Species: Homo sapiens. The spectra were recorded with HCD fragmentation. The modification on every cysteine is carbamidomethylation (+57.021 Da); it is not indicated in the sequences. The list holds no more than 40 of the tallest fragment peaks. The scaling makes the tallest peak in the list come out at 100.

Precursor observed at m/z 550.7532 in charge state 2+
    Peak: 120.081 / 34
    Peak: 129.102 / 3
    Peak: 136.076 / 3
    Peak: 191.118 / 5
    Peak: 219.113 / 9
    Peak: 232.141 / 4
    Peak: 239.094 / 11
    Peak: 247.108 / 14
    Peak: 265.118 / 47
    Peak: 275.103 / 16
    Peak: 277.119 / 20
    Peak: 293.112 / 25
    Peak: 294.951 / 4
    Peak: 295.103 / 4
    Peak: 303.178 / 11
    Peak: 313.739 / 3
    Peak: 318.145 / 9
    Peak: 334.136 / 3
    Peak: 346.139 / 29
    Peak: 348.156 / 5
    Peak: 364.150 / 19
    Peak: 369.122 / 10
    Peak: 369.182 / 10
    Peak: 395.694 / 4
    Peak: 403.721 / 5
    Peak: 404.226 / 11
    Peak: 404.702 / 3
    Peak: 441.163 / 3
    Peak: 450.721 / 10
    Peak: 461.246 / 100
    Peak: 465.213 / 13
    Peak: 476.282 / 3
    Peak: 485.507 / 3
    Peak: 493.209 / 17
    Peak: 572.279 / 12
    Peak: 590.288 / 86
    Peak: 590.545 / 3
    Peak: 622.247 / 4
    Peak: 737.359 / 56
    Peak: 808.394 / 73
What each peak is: 232.141 y2 +GR, 303.178 y3 +A, 404.226 y4 +T, 461.246 y5 +G, 590.288 y6 +E, 737.359 y7 +F, 369.182 y7(2+), 808.394 y8 +A, 404.702 y8(2+), 293.112 b2 +EY, 364.150 b3 +A, 572.279 y6-18, 395.694 y8-18(2+), 275.103 b2-18, 346.139 b3-18, 493.209 b4-18, 622.247 b5-18, 265.118 a2, 191.118 int AF-28, 219.113 int AF, 277.119 int FE, 348.156 int AFE, 120.081 imm F, 136.076 imm Y
First choice: EYAFEGTAGR
Assignment confidence: high
Alternatives: none
Mods: none | Molecular formula: C48H69N13O17 | Theoretical neutral mass: 1099.4934 Da | Error: -1.4 ppm | Protein match: Transmembrane 4 L6 family member 18 (TM4SF18, Q96CE8) | Organism: Homo sapiens | Neutral mass: 1099.492 Da | Order not fixed by the main ion series: E1-Y2, G9-R10